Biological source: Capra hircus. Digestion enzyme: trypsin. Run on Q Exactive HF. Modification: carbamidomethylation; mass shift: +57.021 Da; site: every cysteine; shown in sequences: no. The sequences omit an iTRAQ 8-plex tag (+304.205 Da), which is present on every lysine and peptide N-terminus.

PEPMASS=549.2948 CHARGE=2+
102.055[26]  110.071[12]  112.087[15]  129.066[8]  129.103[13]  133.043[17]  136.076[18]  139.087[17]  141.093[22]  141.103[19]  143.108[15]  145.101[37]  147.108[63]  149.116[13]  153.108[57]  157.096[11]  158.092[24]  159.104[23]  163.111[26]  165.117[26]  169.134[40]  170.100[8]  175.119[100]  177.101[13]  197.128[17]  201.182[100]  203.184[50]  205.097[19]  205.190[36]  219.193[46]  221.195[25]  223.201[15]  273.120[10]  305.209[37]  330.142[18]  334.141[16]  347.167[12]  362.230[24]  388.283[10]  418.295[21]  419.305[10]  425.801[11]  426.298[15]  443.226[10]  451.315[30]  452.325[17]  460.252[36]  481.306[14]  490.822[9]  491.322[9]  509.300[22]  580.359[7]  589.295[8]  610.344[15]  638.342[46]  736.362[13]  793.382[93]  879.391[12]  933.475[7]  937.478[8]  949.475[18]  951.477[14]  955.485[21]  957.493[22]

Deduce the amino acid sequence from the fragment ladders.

Precursor neutral mass is 1096.575 Da (m/z 549.2948, charge state 2+).

y series, C-terminal residue first, counted from water plus a proton (19.018):
y1 175.119: +156.101 = R
y3 347.167: +172.048 = a gap that fits D + G (order open)
y4 460.252: +113.085 = L/I
y5 589.295: +129.043 = E
y6 736.362: +147.067 = F
The whole peptide (MH+) lies 361.22 above the last y ion, matching G with the terminal +304.21

b fragments, read from the N-terminus, starting with one proton (1.007):
b1 362.230: +361.223 = G with the terminal +304.21
b2 509.300: +147.070 = F
b3 638.342: +129.042 = E

Combined: GFEL<172.048>R. These steps give only the mass of each gap. Read L as L or I.

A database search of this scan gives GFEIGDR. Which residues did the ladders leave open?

The gap of 172.048 is GD, calculated 172.048.
Peptide mass: 1096.582 Da (calculated).

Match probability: 0.99
Fragment matches:
y1 175.12
y3 347.17
y4 460.25
y5 589.30
y6 736.36
b1 362.23
b2 509.30
b3 638.34
y1-NH3 158.09
y2-NH3 273.12
y3-NH3 330.14
y4-NH3 443.23
a2 481.31
a3 610.34
E immonium 102.06
R-NH3 immonium 112.09
tag ion 305.21